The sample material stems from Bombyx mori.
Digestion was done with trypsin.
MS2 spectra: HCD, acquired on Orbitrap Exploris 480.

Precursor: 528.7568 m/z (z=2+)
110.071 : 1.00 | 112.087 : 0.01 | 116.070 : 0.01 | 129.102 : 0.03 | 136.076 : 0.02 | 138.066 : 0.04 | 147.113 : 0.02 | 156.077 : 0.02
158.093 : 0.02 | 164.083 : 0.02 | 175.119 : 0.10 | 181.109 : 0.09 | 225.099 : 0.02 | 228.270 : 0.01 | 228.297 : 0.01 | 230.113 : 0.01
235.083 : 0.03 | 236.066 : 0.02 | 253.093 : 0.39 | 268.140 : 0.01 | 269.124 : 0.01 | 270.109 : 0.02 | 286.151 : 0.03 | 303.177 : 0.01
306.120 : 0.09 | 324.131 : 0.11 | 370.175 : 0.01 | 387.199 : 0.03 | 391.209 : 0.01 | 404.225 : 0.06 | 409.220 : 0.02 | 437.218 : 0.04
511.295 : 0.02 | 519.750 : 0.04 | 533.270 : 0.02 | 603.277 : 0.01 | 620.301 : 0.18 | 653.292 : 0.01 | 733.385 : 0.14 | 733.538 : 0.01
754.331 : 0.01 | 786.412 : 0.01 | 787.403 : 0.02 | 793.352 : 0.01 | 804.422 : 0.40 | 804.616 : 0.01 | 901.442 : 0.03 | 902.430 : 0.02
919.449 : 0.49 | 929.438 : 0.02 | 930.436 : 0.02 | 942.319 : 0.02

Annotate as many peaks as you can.
y1 = 175.119, y2 = 303.177, y3 = 404.225, y4 = 533.270, y5 = 620.301, y6 = 733.385, y7 = 804.422, y8 = 919.449, b2 = 253.093, b3 = 324.131, b4 = 437.218, b6 = 653.292, b7 = 754.331, y1-17 = 158.093, y2-17 = 286.151, y3-17 = 387.199, y5-17 = 603.277, y7-18 = 786.412, y8-18 = 901.442, y8-17 = 902.430, b2-18 = 235.083, b3-18 = 306.120, a2 = 225.099, a4 = 409.220, parent-18^2 = 519.750, int TQ = 230.113, immonium H = 110.071, immonium R-17 = 112.087

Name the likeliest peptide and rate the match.
HDAISETQR
Match confidence: 99%
Next best: none found